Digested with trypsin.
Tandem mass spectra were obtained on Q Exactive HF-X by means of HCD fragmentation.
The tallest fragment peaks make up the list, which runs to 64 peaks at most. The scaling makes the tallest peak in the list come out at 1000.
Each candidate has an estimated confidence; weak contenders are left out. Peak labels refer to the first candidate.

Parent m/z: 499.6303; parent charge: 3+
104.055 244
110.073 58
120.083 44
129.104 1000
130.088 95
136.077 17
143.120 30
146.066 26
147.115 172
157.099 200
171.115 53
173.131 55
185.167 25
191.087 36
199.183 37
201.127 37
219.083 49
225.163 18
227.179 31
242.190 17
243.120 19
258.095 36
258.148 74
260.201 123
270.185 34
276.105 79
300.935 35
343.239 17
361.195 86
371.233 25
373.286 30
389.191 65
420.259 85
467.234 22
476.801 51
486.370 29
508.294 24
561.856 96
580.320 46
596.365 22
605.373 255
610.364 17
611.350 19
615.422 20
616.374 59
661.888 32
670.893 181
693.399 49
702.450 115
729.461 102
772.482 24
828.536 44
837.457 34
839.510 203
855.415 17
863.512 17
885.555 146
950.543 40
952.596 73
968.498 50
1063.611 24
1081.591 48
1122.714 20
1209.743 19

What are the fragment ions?
mz,ion
147.115,y1 +K
260.201,y2 +L
373.286,y3 +L
486.370,y4 +L
615.422,y5 +E
702.450,y6 +S
839.510,y7 +H
420.259,y7(2+)
952.596,y8 +I
476.801,y8(2+)
1122.714,y10 +GL
561.856,y10(2+)
1209.743,y11 +S
605.373,y11(2+)
670.893,y12(2+) +M
157.099,b2 +GV
130.088,y1-NH3
242.190,y2-H2O
596.365,y11-H2O(2+)
661.888,y12-H2O(2+)
129.104,a2
143.120,int GL-CO
171.115,int GL
191.087,int MS-CO
199.183,int LI-CO
219.083,int MS
227.179,int LI
258.095,int MSG-H2O
258.148,int SGL
276.105,int MSG
371.233,int SGLI
389.191,int MSGL
467.234,int IHSE
104.055,immonium M
110.073,immonium H

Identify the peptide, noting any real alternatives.
  GVMSGLIHSELLLK, 0.99

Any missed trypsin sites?
No site was missed.

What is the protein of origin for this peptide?
PhoH-like protein (CNY62_09665, A0A1D2LDX6, Brochothrix thermosphacta), residues 276 to 289.

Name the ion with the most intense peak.
The signal at m/z 129.104 is annotated a2: the first 2 residues (GV), charge 1+, minus CO.

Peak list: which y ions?
y1, y2, y3, y4, y5, y6, y7, y8, y10, y11 and y12.